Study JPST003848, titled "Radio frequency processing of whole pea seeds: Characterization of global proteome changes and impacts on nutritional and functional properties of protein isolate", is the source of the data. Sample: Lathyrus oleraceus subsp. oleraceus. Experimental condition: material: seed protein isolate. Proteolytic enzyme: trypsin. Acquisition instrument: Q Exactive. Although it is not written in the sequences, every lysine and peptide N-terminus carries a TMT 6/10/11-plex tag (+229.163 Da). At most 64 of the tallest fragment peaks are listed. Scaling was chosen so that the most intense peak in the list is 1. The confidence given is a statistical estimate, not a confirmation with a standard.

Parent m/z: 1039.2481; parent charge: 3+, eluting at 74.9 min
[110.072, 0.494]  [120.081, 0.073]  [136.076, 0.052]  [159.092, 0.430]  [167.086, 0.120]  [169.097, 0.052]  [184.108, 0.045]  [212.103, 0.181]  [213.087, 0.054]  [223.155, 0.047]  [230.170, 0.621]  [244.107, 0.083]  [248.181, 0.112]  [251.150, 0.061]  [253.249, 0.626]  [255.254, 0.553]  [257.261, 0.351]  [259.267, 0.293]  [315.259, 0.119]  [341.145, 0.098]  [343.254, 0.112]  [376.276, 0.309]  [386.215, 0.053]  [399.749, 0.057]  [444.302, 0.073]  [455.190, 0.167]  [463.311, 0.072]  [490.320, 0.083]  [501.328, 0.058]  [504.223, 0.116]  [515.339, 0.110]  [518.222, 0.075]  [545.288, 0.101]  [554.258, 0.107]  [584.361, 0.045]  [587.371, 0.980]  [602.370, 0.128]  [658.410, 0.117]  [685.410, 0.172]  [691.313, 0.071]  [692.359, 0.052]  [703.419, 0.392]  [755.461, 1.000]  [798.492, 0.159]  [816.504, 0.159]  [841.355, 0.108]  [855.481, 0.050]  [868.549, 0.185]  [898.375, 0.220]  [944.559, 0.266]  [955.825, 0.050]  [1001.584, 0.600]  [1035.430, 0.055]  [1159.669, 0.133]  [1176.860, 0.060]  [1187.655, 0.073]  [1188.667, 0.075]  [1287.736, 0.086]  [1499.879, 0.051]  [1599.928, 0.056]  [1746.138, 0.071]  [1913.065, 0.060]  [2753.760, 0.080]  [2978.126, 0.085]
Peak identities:
m/z 110.072: immonium H
m/z 159.092: immonium W
m/z 169.097: internal AP
m/z 184.108: internal PN-CO
m/z 212.103: internal PN
m/z 223.155: internal HL-CO
m/z 230.170: tag ion
m/z 244.107: internal GW
m/z 251.150: internal HL
m/z 315.259: a1
m/z 341.145: internal PNE
m/z 343.254: b1
m/z 376.276: y1
m/z 444.302: b2
m/z 455.190: internal PNEN
m/z 490.320: y2
m/z 515.339: b3
m/z 554.258: internal PNENV
m/z 584.361: b4-H2O
m/z 587.371: y3
m/z 602.370: b4
m/z 658.410: y4
m/z 685.410: b5-H2O
m/z 691.313: internal PNENVH
m/z 703.419: b5
m/z 755.461: y5
m/z 798.492: b6-H2O
m/z 816.504: b6
m/z 868.549: y6
m/z 944.559: b7
m/z 1001.584: b8
m/z 1159.669: a9
m/z 1187.655: b9
m/z 1188.667: b9 13C
Ranking:
1. ITASTIQGWVLSAPNENVHLPAPNK | confident
PTMs: only the fixed ones | Calculated mass: 3114.7232 Da | Error: -0.2 ppm | Intensity explained: 67%